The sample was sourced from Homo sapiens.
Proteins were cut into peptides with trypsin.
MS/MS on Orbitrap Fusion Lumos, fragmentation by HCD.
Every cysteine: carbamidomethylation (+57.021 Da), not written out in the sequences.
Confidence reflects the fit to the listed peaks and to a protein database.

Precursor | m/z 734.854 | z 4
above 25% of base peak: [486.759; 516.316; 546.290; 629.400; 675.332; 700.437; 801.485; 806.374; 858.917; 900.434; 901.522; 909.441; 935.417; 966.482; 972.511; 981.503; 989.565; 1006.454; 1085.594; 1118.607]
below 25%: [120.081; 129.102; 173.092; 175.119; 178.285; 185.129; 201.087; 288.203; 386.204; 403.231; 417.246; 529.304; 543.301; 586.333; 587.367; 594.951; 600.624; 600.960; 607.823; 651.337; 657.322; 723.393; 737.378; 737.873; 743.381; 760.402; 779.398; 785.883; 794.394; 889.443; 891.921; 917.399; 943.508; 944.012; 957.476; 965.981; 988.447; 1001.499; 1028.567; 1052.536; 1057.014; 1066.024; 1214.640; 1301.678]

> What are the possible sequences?
LIRDFDEKQQEANETLAEMEEELR (secure)

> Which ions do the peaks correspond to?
[(175.119, "y1 +R"), (288.203, "y2 +L"), (417.246, "y3 +E"), (546.290, "y4 +E"), (675.332, "y5 +E"), (806.374, "y6 +M"), (935.417, "y7 +E"), (1006.454, "y8 +A"), (760.402, "b6"), (889.443, "b7 +E"), (737.378, "b12^2+"), (794.394, "b13^2+ +N"), (858.917, "b14^2+ +E"), (909.441, "b15^2+ +T"), (965.981, "b16^2+ +L"), (1001.499, "b17^2+ +A"), (1066.024, "b18^2+ +E"), (657.322, "y5-H2O"), (917.399, "y7-H2O"), (988.447, "y8-H2O"), (743.381, "b6-NH3"), (785.883, "b13-NH3^2+"), (900.434, "b15-H2O^2+"), (957.476, "b16-NH3^2+"), (1057.014, "b18-H2O^2+"), (173.092, "internal EA-CO"), (185.129, "internal LA"), (201.087, "internal EA"), (386.204, "internal EKQ"), (120.081, "F immonium"), (737.873, "b12^2+ 13C"), (966.482, "b16^2+ 13C")]